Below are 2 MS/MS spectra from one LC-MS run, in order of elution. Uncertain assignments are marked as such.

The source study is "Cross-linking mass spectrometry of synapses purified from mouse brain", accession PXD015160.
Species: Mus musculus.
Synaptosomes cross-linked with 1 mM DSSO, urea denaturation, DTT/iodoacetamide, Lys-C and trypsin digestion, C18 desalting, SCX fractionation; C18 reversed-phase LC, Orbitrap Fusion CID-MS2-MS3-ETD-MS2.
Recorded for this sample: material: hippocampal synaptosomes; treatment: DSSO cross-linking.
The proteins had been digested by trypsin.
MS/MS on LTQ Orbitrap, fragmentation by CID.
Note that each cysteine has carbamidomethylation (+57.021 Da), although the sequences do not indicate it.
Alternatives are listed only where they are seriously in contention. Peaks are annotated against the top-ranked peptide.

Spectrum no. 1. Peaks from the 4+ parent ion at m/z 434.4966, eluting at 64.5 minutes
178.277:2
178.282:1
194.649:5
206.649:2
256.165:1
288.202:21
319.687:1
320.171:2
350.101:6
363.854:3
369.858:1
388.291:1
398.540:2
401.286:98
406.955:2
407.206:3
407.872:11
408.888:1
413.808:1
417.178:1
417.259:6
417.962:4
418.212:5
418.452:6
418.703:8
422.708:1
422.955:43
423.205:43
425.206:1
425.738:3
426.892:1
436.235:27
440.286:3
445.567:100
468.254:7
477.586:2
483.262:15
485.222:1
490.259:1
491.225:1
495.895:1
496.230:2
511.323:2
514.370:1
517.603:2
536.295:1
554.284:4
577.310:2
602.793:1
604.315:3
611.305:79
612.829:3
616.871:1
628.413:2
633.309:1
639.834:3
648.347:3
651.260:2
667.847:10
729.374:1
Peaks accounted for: [(256.165, "b5²⁺"), (288.202, "y2"), (369.858, "b11³⁺"), (401.286, "y3"), (407.872, "b12³⁺"), (408.888, "y11³⁺"), (440.286, "b4"), (445.567, "b13³⁺"), (483.262, "b14³⁺"), (511.323, "b5"), (514.370, "y4"), (536.295, "y15³⁺"), (554.284, "b11²⁺"), (577.310, "y10²⁺"), (602.793, "b12-NH3²⁺"), (604.315, "y11-NH3²⁺"), (611.305, "b12²⁺"), (612.829, "y11²⁺"), (628.413, "y5"), (639.834, "y12-NH3²⁺"), (648.347, "y12²⁺"), (667.847, "b13²⁺")]
Best match: KTPIAAGHPSM(ox)NLLLR
Conf.: good, 90%
Mods: oxidation on M11; Neutral mass: 1733.957 Da

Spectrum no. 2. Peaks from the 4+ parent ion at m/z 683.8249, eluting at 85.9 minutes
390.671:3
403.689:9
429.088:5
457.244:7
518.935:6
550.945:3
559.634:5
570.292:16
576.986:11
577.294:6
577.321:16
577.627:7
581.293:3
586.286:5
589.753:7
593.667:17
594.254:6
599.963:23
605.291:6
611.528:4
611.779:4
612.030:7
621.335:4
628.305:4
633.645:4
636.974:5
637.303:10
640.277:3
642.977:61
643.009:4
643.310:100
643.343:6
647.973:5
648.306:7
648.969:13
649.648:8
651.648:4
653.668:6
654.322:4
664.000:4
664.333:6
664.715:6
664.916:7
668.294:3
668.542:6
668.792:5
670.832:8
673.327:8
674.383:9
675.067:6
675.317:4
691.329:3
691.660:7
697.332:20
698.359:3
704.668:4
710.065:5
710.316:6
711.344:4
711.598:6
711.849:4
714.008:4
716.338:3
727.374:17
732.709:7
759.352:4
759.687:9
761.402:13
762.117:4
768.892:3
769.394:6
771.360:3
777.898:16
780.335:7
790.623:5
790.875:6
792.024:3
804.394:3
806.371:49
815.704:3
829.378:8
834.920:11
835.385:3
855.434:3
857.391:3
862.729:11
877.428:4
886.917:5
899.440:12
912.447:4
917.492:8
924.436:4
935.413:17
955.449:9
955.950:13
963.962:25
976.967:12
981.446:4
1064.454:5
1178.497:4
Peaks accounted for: [(403.689, "y6²⁺"), (457.244, "y3"), (518.935, "b13³⁺"), (586.286, "y4"), (589.753, "y9²⁺"), (599.963, "b15³⁺"), (640.277, "y10²⁺"), (642.977, "b16³⁺"), (643.310, "y5"), (670.832, "b11²⁺"), (697.332, "b17³⁺"), (716.338, "b18³⁺"), (727.374, "b12²⁺"), (759.352, "b19³⁺"), (759.687, "b19³⁺ M+1"), (768.892, "b13-H2O²⁺"), (769.394, "b13-H2O²⁺ M+1"), (777.898, "b13²⁺"), (806.371, "y6"), (834.920, "b14²⁺"), (862.729, "b21³⁺"), (899.440, "b15²⁺"), (935.413, "y7"), (955.449, "b16-NH3²⁺"), (955.950, "b16-NH3²⁺ M+1"), (963.962, "b16²⁺"), (1064.454, "y8"), (1178.497, "y9")]
Best match: TKPIW(ox)TRNPDDITNEEYGEFYK
Conf.: tentative, 45%
Runners-up: TKPIWTRNP(ox)DDITNEEYGEFYK [speculative, 15%]; TKP(ox)IWTRNPDDITNEEYGEFYK [speculative, 15%]
Neutral mass: 2731.270 Da